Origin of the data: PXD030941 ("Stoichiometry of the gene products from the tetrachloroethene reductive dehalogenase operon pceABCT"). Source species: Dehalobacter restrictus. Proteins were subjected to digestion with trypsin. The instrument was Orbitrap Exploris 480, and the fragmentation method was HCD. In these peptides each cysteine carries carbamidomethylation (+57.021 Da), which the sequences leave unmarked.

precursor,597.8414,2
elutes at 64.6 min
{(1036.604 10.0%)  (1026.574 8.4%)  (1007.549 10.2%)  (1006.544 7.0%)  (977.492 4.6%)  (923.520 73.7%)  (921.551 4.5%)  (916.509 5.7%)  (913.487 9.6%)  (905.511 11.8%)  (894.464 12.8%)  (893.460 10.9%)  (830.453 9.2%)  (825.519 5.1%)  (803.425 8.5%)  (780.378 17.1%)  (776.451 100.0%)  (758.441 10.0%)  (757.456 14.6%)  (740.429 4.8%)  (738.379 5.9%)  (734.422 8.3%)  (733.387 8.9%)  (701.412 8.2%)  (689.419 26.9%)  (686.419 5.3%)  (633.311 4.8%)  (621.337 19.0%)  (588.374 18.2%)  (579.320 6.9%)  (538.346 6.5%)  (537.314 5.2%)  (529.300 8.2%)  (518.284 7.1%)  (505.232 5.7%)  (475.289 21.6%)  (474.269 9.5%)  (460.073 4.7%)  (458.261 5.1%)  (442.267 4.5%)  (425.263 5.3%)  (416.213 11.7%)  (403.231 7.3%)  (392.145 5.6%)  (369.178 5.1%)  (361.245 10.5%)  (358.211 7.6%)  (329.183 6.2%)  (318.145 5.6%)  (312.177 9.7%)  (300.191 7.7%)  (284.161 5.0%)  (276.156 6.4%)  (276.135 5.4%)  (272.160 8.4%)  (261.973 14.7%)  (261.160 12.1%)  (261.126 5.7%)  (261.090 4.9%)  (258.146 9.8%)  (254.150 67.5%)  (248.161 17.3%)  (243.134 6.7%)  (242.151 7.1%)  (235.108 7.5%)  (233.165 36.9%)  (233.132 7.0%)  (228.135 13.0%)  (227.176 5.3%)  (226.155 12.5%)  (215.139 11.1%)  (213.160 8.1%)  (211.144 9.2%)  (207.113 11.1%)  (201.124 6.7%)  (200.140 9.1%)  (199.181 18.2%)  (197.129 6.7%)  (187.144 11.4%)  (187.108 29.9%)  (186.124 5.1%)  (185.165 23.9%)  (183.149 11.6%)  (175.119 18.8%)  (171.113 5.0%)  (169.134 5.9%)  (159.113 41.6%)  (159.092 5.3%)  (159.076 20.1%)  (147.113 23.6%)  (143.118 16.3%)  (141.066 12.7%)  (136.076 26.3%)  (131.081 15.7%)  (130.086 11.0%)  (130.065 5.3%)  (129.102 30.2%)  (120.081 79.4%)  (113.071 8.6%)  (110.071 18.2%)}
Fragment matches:
147.113 → y1
248.161 → y2
361.245 → y3
475.289 → y4
588.374 → y5
689.419 → y6
776.451 → y7
923.520 → y8
1036.604 → y9
159.076 → b2
272.160 → b3
129.102 → y1-H2O
130.086 → y1-NH3
458.261 → y4-NH3
758.441 → y7-H2O
905.511 → y8-H2O
141.066 → b2-H2O
254.150 → b3-H2O
131.081 → a2
329.183 → int(TLN)
416.213 → int(STLN)
442.267 → int(TLNL)
120.081 → immonium F
Possible peptides:
  GTLFSTLNLTK [very strong, 99%]
Theoretical neutral mass: 1193.6656 Da | Precursor error: +2.2 ppm | Share of listed intensity explained: 43% | Bond coverage: 9 of 10 | From protein: DNA mismatch repair protein MutS (mutS, A0A857DK24) | Taxon: Dehalobacter restrictus
Another precursor seems to contribute: IVDDMELM(+15.99)EYLIHR, charge 3, m/z 598.29; its peaks: y1 175.119, b2 213.160, y2 312.177, y3 425.263, y4 538.346, y5 701.412, y6 830.453, y7 977.492